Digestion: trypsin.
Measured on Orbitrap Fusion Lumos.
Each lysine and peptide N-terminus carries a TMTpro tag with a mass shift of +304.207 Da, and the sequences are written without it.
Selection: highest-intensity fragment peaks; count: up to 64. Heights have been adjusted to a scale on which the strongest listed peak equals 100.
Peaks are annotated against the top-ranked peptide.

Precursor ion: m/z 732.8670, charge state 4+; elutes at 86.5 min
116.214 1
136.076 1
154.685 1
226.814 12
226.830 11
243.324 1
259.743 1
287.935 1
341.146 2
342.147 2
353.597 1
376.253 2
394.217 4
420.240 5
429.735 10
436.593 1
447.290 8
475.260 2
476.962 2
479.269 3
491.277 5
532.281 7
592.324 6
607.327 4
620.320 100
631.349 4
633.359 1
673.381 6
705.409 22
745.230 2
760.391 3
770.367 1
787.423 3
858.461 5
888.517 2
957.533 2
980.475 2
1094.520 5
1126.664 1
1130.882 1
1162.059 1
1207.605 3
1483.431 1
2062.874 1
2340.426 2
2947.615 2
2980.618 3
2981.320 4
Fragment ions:
136.076: imm. Y
376.253: b1
447.290: b2
475.260: y5
532.281: y6
631.349: y7
673.381: b4
760.391: y8
787.423: b5
858.461: b6
957.533: b7
980.475: y10
1094.520: y11
1207.605: y12
Suggested sequence: AAPENAVANAYDMVINGYEVGGGSVR
Confidence: almost certain
Runners-up: none
Precursor error: -0.7 ppm
Matched intensity: 18%
Observed mass: 2927.439 Da
Order not fixed by the main ion series: P3-E4, A8-V14, G17-Y18, G22-R26